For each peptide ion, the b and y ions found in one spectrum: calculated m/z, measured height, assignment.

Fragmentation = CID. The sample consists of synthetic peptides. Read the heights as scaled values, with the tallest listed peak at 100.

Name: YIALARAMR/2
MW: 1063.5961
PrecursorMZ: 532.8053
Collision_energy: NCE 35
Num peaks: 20
175.119 40 y1
267.152 4 y4^2+
277.155 54 b2
302.671 9 y5^2+
306.159 7 y2
348.192 41 b3
359.213 13 y6^2+
377.197 28 y3
380.229 2 b7^2+
394.732 53 y7^2+
451.274 28 y8^2+
461.276 9 b4
533.298 1 y4
604.335 18 y5
688.414 18 b6
717.419 12 y6
759.451 11 b7
788.456 38 y7
890.492 100 b8
901.540 4 y8

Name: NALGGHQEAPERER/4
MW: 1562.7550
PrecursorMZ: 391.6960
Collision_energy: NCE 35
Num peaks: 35
175.119 1 y1
186.087 6 b2
197.107 1 y4^3+
230.635 1 y3^2+
253.137 1 y6^3+
275.640 1 b6^2+
299.171 4 b3
304.162 1 y2
343.683 1 y5^2+
356.193 1 b4
379.201 2 y6^2+
403.530 2 y10^3+
404.191 2 b8^2+
413.214 1 b5
422.538 1 y11^3+
439.709 1 b9^2+
443.723 1 y7^2+
460.263 100 y3
463.888 1 b13^3+
483.911 9 y13^3+
507.752 1 y8^2+
550.273 1 b6
552.757 1 b11^2+
576.281 1 y9^2+
589.305 1 y4
604.792 1 y10^2+
630.808 1 b12^2+
633.303 1 y11^2+
678.332 1 b7
686.358 1 y5
695.329 1 b13^2+
725.363 1 y13^2+
757.395 1 y6
807.374 1 b8
878.411 1 b9

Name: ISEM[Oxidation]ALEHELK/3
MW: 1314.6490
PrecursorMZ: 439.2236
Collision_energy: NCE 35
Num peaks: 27
147.113 2 y1
195.123 1 y3^2+
201.123 7 b2
260.197 8 y2
263.653 2 y4^2+
328.174 1 y5^2+
330.166 1 b3
384.716 1 y6^2+
389.239 2 y3
420.235 2 y7^2+
464.216 2 b8^2+
477.201 2 b4
493.752 10 y8^2+
526.298 6 y4
528.737 8 b9^2+
548.238 3 b5
558.274 37 y9^2+
585.279 2 b10^2+
601.790 100 y10^2+
655.341 4 y5
661.323 1 b6
768.425 1 y6
790.365 1 b7
839.462 2 y7
927.424 1 b8
986.498 1 y8
1056.467 1 b9

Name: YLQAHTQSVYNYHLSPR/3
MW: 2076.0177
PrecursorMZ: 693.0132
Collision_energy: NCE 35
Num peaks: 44
272.172 10 y2
277.155 11 b2
305.177 19 y5^2+
307.158 1 b5^2+
357.682 1 b6^2+
359.204 43 y3
386.709 12 y6^2+
405.213 18 b3
443.730 9 y7^2+
465.227 4 b8^2+
472.288 66 y4
476.250 10 b4
514.762 5 b9^2+
525.262 33 y8^2+
574.796 7 y9^2+
596.293 21 b10^2+
609.347 71 y5
613.309 21 b5
618.312 16 y10^2+
653.315 13 b11^2+
682.341 13 y11^2+
714.357 9 b6
732.865 56 y12^2+
734.846 10 b12^2+
772.410 27 y6
801.395 100 y13^2+
803.376 45 b13^2+
836.913 100 y14^2+
842.416 12 b7
859.918 47 b14^2+
886.453 36 y7
900.942 56 y15^2+
903.434 16 b15^2+
929.448 9 b8
957.484 7 y16^2+
1028.516 23 b9
1049.516 29 y8
1148.585 3 y9
1191.579 7 b10
1235.617 7 y10
1305.622 5 b11
1363.675 5 y11
1464.723 1 y12
1468.686 7 b12

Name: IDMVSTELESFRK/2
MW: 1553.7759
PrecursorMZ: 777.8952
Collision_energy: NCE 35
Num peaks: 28
229.118 2 b2
303.214 3 y2
360.159 16 b3
390.224 1 y6^2+
450.282 4 y3
454.745 1 y7^2+
459.227 6 b4
505.269 1 y8^2+
537.314 27 y4
546.259 2 b5
548.785 13 y9^2+
598.320 30 y10^2+
663.840 100 y11^2+
666.357 24 y5
704.842 2 b12^2+
721.353 23 y12^2+
779.441 1 y6
889.434 2 b8
908.484 18 y7
1009.531 25 y8
1018.476 3 b9
1096.563 77 y9
1105.508 1 b10
1195.632 47 y10
1252.577 1 b11
1326.672 3 y11
1408.678 5 b12
1441.699 1 y12

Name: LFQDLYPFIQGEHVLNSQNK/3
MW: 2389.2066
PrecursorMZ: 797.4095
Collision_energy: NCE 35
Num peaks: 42
261.156 4 y2
261.160 4 b2
352.190 1 y6^2+
389.214 3 y3
389.218 3 b3
470.254 1 y8^2+
476.246 2 y4
504.245 5 b4
534.775 1 y9^2+
563.286 2 y10^2+
590.289 3 y5
617.329 13 b5
627.315 2 y11^2+
683.857 4 y12^2+
703.373 3 y6
757.392 3 y13^2+
780.393 16 b6
802.442 1 y7
805.918 55 y14^2+
844.428 1 b14^2+
877.445 1 b7
887.450 100 y15^2+
900.970 1 b15^2+
939.501 2 y8
957.991 1 b16^2+
1001.505 51 y17^2+
1001.507 51 b17^2+
1024.514 1 b8
1065.534 45 y18^2+
1065.536 45 b18^2+
1068.543 1 y9
1122.558 1 b19^2+
1125.565 3 y10
1137.598 1 b9
1139.069 1 y19^2+
1253.623 1 y11
1265.656 1 b10
1322.678 1 b11
1366.707 1 y12
1451.721 1 b12
1513.776 1 y13
1610.828 1 y14

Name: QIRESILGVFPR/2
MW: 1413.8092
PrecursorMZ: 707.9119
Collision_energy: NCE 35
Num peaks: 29
242.150 4 b2
272.172 13 y2
364.208 6 b6^2+
398.251 10 b3
401.253 6 y7^2+
419.240 21 y3
449.261 5 b8^2+
498.795 8 b9^2+
509.290 8 y9^2+
518.309 15 y4
527.294 10 b4
572.330 100 b10^2+
575.330 37 y5
587.341 18 y10^2+
614.326 18 b5
620.856 11 b11^2+
643.883 33 y11^2+
688.414 33 y6
727.410 5 b6
801.498 12 y7
840.494 17 b7
888.530 26 y8
897.515 11 b8
996.584 31 b9
1017.573 28 y9
1143.652 33 b10
1173.674 4 y10
1240.705 26 b11
1286.758 18 y11

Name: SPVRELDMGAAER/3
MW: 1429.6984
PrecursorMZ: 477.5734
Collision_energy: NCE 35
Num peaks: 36
175.119 5 y1
185.092 4 b2
188.103 1 y3^2+
223.622 2 y4^2+
252.132 4 y5^2+
284.160 3 b3
285.156 3 b5^2+
304.162 11 y2
317.652 14 y6^2+
341.698 15 b6^2+
375.166 52 y7^2+
375.199 52 y3
399.211 35 b7^2+
431.708 4 y8^2+
440.262 7 b4
446.236 33 y4
464.731 48 b8^2+
493.242 13 b9^2+
496.229 1 y9^2+
503.257 100 y5
528.761 22 b10^2+
564.279 9 b11^2+
569.304 6 b5
574.280 11 y10^2+
623.814 34 y11^2+
628.801 3 b12^2+
634.298 20 y6
672.340 5 y12^2+
682.388 8 b6
749.325 13 y7
797.415 27 b7
862.409 1 y8
928.456 5 b8
985.477 2 b9
991.451 1 y9
1056.514 1 b10

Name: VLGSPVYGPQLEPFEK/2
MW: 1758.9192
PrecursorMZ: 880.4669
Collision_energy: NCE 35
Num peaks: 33
270.181 1 b3
276.155 1 y2
357.213 5 b4
423.224 1 y3
454.266 2 b5
494.261 1 y8^2+
520.277 45 y4
522.772 1 y9^2+
553.334 8 b6
604.303 6 y10^2+
649.319 11 y5
702.364 100 y12^2+
716.398 15 b7
745.880 8 y13^2+
762.403 4 y6
773.419 11 b8
774.391 28 y14^2+
830.933 5 y15^2+
870.472 1 b9
890.462 1 y7
987.515 28 y8
998.531 3 b10
1044.536 64 y9
1111.615 9 b11
1207.599 43 y10
1240.657 28 b12
1306.668 4 y11
1337.710 1 b13
1403.721 45 y12
1484.778 1 b14
1490.753 1 y13
1547.774 4 y14
1613.821 4 b15

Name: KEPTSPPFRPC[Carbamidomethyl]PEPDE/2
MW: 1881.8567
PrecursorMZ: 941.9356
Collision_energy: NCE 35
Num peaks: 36
355.198 2 b3
360.140 20 y3
442.729 1 b8^2+
456.245 3 b4
489.183 1 y4
500.214 1 y8^2+
543.277 15 b5
569.306 1 b10^2+
586.235 8 y5
622.274 3 y10^2+
640.330 4 b6
649.322 1 b11^2+
670.801 38 y11^2+
714.317 9 y12^2+
737.383 1 b7
762.369 35 b13^2+
764.840 3 y13^2+
810.896 2 b14^2+
813.367 100 y14^2+
843.319 15 y7
868.409 83 b15^2+
877.888 21 y15^2+
884.451 4 b8
999.420 8 y8
1040.552 15 b9
1137.605 2 b10
1146.488 5 y9
1243.541 16 y10
1297.636 1 b11
1340.594 82 y11
1394.688 1 b12
1427.626 15 y12
1523.731 9 b13
1528.674 5 y13
1625.726 30 y14
1754.769 3 y15